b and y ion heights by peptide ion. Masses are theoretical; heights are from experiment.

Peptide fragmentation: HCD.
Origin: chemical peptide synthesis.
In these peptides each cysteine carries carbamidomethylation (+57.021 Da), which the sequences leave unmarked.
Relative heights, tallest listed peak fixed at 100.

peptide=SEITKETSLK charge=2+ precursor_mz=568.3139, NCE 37
147.113 34 y1
217.082 100 b2
260.197 10 y2
330.166 11 b3
347.229 12 y3
353.211 5 y6^2
403.735 13 y7^2
431.214 11 b4
448.277 25 y4
460.277 16 y8^2
524.798 4 y9^2
559.309 19 b5
577.319 29 y5
688.351 5 b6
705.414 31 y6
806.462 63 y7
876.431 3 b8
919.546 24 y8

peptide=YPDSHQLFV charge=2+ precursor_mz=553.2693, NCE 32
118.086 25 y1
261.123 13 b2
265.155 93 y2
364.654 100 b6^2
376.150 4 b3
378.239 4 y3
421.196 35 b7^2
471.738 28 y8^2
494.730 5 b8^2
506.297 3 y4
600.241 34 b5
728.300 85 b6
730.388 7 y6
841.384 62 b7
845.415 12 y7
942.468 29 y8
988.452 12 b8

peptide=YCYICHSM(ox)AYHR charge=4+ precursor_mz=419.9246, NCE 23
175.119 10 y1
238.124 2 y3^2
306.473 2 y7^3
312.178 21 y2
324.101 44 b2
359.817 7 y8^3
390.677 16 y6^2
397.511 14 y9^3
451.866 96 y10^3
459.206 32 y7^2
475.241 9 y3
487.165 7 b3
492.689 2 b7^2
505.209 100 y11^3
539.221 96 y8^2
546.278 14 y4
566.206 4 b8^2
595.763 72 y9^2
600.249 4 b4
601.725 4 b9^2
677.295 16 y10^2
693.314 3 y5
780.346 8 y6
917.405 2 y7

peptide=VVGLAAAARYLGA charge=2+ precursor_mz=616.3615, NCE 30
147.076 7 y2
199.144 41 b2
256.166 60 b3
260.160 3 y3
369.250 7 b4
405.253 6 b9^2
440.287 6 b5
511.324 4 b6
579.325 7 y5
582.361 3 b7
650.362 27 y6
721.399 42 y7
792.436 72 y8
809.499 6 b9
863.473 100 y9
972.562 9 b10
976.557 9 y10
1033.579 89 y11
1132.647 3 y12

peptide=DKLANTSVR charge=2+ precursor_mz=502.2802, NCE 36
175.119 18 y1
244.129 21 b2
274.187 2 y2
322.174 3 b6^2
357.213 15 b3
361.219 4 y3
428.250 2 b4
444.767 5 y8^2
462.267 13 y4
576.310 31 y5
647.347 100 y6
760.431 80 y7

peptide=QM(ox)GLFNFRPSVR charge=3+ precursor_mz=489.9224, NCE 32
175.119 8 y1
229.640 1 y4^2
276.101 1 b2
307.690 2 y5^2
381.224 4 y6^2
438.246 12 y7^2
458.272 12 y4
511.780 48 y8^2
568.322 9 y9^2
596.833 100 y10^2
670.351 4 y11^2

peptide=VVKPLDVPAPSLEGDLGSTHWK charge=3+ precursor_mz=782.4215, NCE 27
147.113 6 y1
199.144 8 b2
327.239 6 b3
333.192 12 y2
414.722 8 y7^2
424.766 6 b8^2
460.284 6 b9^2
470.251 6 y3
500.746 6 y9^2
508.811 2 b10^2
552.327 2 b11^2
565.267 8 y10^2
571.299 4 y4
608.869 4 b12^2
621.809 8 y11^2
652.403 8 b6
658.331 8 y5
665.325 2 y12^2
673.390 4 b13^2
713.852 75 y13^2
715.352 37 y6
751.471 29 b7
759.414 6 b15^2
797.897 43 y15^2
815.956 2 b16^2
828.436 16 y7
844.467 6 b17^2
847.431 14 y16^2
904.944 4 y17^2
919.561 41 b9
943.463 10 y8
961.486 4 y18^2
1000.485 47 y9
1010.013 100 y19^2
1074.060 12 y20^2
1103.646 6 b11
1129.527 27 y10
1242.611 6 y11
1329.643 8 y12
1426.696 18 y13
1594.786 20 y15

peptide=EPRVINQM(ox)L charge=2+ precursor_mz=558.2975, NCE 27
132.102 27 y1
279.137 84 y2
383.204 11 b3
407.196 11 y3
419.233 62 b7^2
492.750 64 b8^2
521.239 22 y4
595.356 56 b5
709.399 43 b6
837.458 100 b7
984.493 26 b8

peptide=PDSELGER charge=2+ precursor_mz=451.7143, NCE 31
175.119 37 y1
213.087 34 b2
300.119 9 b3
361.183 20 y3
429.162 4 b4
474.267 32 y4
603.310 13 y5
690.342 77 y6
805.369 100 y7

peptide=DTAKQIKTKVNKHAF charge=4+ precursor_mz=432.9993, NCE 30
166.086 85 y1
217.082 29 b2
237.123 33 y2
308.664 2 y5^2
358.198 5 y6^2
374.182 21 y3
393.229 7 b7^2
395.908 2 y10^3
416.214 6 b4
422.245 8 y7^2
438.594 2 y11^3
443.753 2 b8^2
452.605 2 b12^3
472.769 22 y8^2
481.293 36 y12^3
498.291 9 b13^3
502.277 6 y4
504.972 100 y13^3
507.801 5 b9^2
521.970 26 b14^3
536.817 17 y9^2
538.654 20 y14^3
544.273 8 b5
557.335 2 b10^2
593.359 13 y10^2
616.320 8 y5
657.388 18 y11^2
678.404 6 b12^2
715.389 7 y6
721.436 3 y12^2
843.484 2 y7
944.531 3 y8

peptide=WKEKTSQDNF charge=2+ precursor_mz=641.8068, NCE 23
166.086 10 y1
280.129 32 y2
315.182 30 b2
395.156 7 y3
444.224 13 b3
502.246 9 b8^2
523.215 9 y4
548.767 21 y9^2
559.267 83 b9^2
572.319 14 b4
673.367 9 b5
711.294 13 y6
839.389 9 y7
888.457 18 b7
968.432 100 y8
1003.484 34 b8
1096.527 15 y9

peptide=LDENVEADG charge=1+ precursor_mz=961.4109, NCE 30
191.066 8 y2
229.118 59 b2
358.161 33 b3
472.204 100 b4
571.272 75 b5
700.315 15 b6
771.352 15 b7